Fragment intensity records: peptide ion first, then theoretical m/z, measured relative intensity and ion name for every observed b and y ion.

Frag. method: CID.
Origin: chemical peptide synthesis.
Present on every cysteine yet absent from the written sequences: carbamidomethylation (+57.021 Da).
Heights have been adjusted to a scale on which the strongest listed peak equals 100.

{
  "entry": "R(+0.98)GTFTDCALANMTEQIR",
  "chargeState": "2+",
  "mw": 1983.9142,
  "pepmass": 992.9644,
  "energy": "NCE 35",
  "mzs": [288.203, 416.262, 545.304, 646.352, 679.305, 761.853, 777.392, 785.337, 835.387, 849.367, 885.911, 891.435, 905.909, 910.372, 914.422, 962.472, 1023.456, 1075.556, 1094.494, 1146.594, 1208.536, 1306.624, 1339.577, 1421.651, 1440.625, 1522.699, 1569.667, 1669.767, 1697.726, 1810.810],
  "intensities": [4, 18, 21, 36, 4, 2, 26, 1, 5, 2, 5, 64, 4, 4, 11, 100, 4, 31, 4, 14, 2, 24, 2, 14, 2, 12, 1, 2, 1, 4],
  "assignment": ["y2", "y3", "y4", "y5", "b6", "y13++", "y6", "b14++", "y14++", "b15++", "y15++", "y7", "b16++", "b8", "y16++", "y8", "b9", "y9", "b10", "y10", "b11", "y11", "b12", "y12", "b13", "y13", "b14", "y14", "b15", "b16"]
}

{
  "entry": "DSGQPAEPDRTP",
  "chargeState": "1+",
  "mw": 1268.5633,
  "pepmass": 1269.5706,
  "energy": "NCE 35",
  "mzs": [373.219, 585.299, 685.279, 714.342, 882.432, 1010.490, 1053.460, 1067.512, 1154.507],
  "intensities": [4, 11, 1, 1, 4, 1, 8, 4, 100],
  "assignment": ["y3", "y5", "b7", "y6", "y8", "y9", "b10", "y10", "b11"]
}

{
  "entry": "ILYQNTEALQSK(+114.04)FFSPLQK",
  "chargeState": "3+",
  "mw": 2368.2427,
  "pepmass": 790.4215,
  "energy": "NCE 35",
  "mzs": [227.175, 275.171, 388.255, 390.239, 485.308, 518.297, 554.811, 572.340, 598.327, 632.340, 662.356, 718.898, 719.409, 733.388, 752.394, 754.417, 818.938, 862.430, 866.477, 869.462, 899.462, 926.484, 933.468, 942.978, 990.513, 991.505, 1046.552, 1048.047, 1072.045, 1108.615, 1112.076, 1128.587, 1174.610, 1195.647, 1261.642, 1323.706],
  "intensities": [3, 3, 2, 5, 24, 8, 9, 23, 15, 5, 7, 7, 29, 8, 37, 16, 14, 3, 29, 35, 5, 76, 5, 3, 55, 7, 10, 3, 100, 3, 4, 23, 7, 9, 2, 2],
  "assignment": ["b2", "y2", "y3", "b3", "y4", "b4", "y8++", "y5", "y9++", "b5", "y10++", "y11++", "y6", "b6", "b12++", "y12++", "y13++", "b7", "y7", "y14++", "b14++", "y15++", "b8", "b15++", "y16++", "b16++", "b9", "b17++", "y17++", "y8", "b18++", "y18++", "b10", "y9", "b11", "y10"]
}

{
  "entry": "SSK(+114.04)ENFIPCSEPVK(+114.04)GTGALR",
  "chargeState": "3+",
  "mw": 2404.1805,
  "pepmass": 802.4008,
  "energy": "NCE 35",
  "mzs": [288.203, 408.738, 416.262, 417.209, 458.272, 506.799, 517.309, 546.252, 571.320, 574.331, 614.836, 660.295, 694.851, 697.306, 743.378, 745.833, 816.469, 873.454, 916.436, 920.447, 930.475, 994.997, 1012.590, 1059.500, 1116.042, 1228.664, 1393.605, 1485.748],
  "intensities": [2, 1, 2, 2, 1, 16, 2, 2, 1, 10, 2, 1, 2, 1, 100, 4, 4, 4, 4, 24, 4, 7, 10, 1, 2, 2, 2, 2],
  "assignment": ["y2", "y7++", "y4", "b3", "y8++", "y9++", "y5", "b4", "y10++", "y6", "y11++", "b5", "y12++", "b11++", "y13++", "b12++", "y7", "y15++", "b14++", "b7", "y16++", "y17++", "y9", "b18++", "b19++", "y11", "b11", "y13"]
}

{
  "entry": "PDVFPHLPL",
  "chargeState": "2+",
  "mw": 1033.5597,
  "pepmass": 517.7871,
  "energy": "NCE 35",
  "mzs": [213.087, 229.155, 312.155, 342.239, 347.171, 403.713, 452.240, 459.224, 479.298, 556.277, 576.350, 693.336, 723.419, 806.420, 822.487, 937.514],
  "intensities": [15, 72, 14, 10, 10, 11, 9, 18, 4, 2, 32, 13, 18, 100, 13, 5],
  "assignment": ["b2", "y2", "b3", "y3", "b6++", "b7++", "b8++", "b4", "y4", "b5", "y5", "b6", "y6", "b7", "y7", "y8"]
}

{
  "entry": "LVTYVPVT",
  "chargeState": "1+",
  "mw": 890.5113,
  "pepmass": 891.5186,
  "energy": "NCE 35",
  "mzs": [314.207, 316.187, 415.255, 477.271, 576.339, 578.318, 673.392, 679.366, 772.460],
  "intensities": [2, 13, 4, 29, 100, 2, 5, 2, 22],
  "assignment": ["b3", "y3", "y4", "b4", "b5", "y5", "b6", "y6", "b7"]
}

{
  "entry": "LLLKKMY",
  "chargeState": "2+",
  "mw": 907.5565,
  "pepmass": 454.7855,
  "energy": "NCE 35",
  "mzs": [182.081, 227.175, 313.122, 340.259, 341.701, 364.249, 398.243, 441.217, 468.354, 569.312, 596.449, 682.396, 727.490, 795.480],
  "intensities": [22, 29, 6, 7, 25, 9, 40, 15, 2, 22, 9, 100, 29, 8],
  "assignment": ["y1", "b2", "y2", "b3", "y5++", "b6++", "y6++", "y3", "b4", "y4", "b5", "y5", "b6", "y6"]
}

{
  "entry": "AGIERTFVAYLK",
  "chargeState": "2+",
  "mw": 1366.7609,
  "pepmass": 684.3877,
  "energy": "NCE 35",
  "mzs": [242.150, 260.197, 371.193, 388.208, 423.260, 437.743, 473.261, 494.297, 499.295, 527.294, 554.793, 563.816, 593.366, 611.335, 620.358, 628.341, 648.869, 740.434, 775.410, 841.482, 874.478, 945.515, 997.583, 1108.579, 1126.625, 1221.663, 1239.710],
  "intensities": [4, 15, 2, 2, 20, 3, 8, 21, 10, 6, 10, 3, 8, 5, 7, 6, 7, 4, 11, 9, 41, 83, 4, 100, 2, 67, 9],
  "assignment": ["b3", "y2", "b4", "b7++", "y3", "b8++", "b9++", "y4", "y8++", "b5", "b10++", "y9++", "y5", "b11++", "y10++", "b6", "y11++", "y6", "b7", "y7", "b8", "b9", "y8", "b10", "y9", "b11", "y10"]
}

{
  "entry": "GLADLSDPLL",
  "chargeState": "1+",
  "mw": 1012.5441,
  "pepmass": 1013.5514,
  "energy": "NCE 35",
  "mzs": [342.239, 357.177, 457.266, 470.261, 544.298, 557.293, 657.382, 672.320, 769.373, 772.409, 843.446, 882.457, 956.530],
  "intensities": [6, 2, 6, 10, 5, 6, 5, 52, 8, 8, 8, 100, 3],
  "assignment": ["y3", "b4", "y4", "b5", "y5", "b6", "y6", "b7", "b8", "y7", "y8", "b9", "y9"]
}

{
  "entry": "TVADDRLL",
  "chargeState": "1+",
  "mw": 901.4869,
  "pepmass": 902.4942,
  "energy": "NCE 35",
  "mzs": [387.187, 401.287, 502.214, 516.314, 631.341, 702.378, 771.400, 801.446],
  "intensities": [3, 70, 4, 100, 7, 5, 2, 2],
  "assignment": ["b4", "y3", "b5", "y4", "y5", "y6", "b7", "y7"]
}

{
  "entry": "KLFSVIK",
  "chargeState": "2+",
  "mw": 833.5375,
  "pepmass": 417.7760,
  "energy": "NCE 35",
  "mzs": [147.113, 242.186, 260.197, 288.181, 359.265, 389.255, 446.297, 575.355, 593.366, 688.439, 706.450],
  "intensities": [15, 7, 7, 1, 2, 28, 8, 9, 81, 26, 100],
  "assignment": ["y1", "b2", "y2", "b5++", "y3", "b3", "y4", "b5", "y5", "b6", "y6"]
}

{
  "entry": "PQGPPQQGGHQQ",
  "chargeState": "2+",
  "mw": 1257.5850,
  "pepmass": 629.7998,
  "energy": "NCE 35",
  "mzs": [226.119, 275.135, 283.140, 380.193, 412.194, 440.207, 469.215, 477.246, 488.733, 492.736, 517.244, 526.237, 556.765, 581.273, 605.304, 654.295, 733.363, 782.354, 790.384, 847.406, 879.407, 976.460, 984.465, 1033.481, 1112.523],
  "intensities": [21, 8, 14, 7, 4, 2, 9, 2, 23, 9, 21, 42, 98, 17, 25, 6, 19, 4, 4, 6, 18, 36, 24, 100, 5],
  "assignment": ["b2", "y2", "b3", "b4", "y3", "y8++", "y4", "b5", "y9++", "b10++", "y10++", "y5", "b11++", "y11++", "b6", "y6", "b7", "y7", "b8", "b9", "y8", "y9", "b10", "y10", "b11"]
}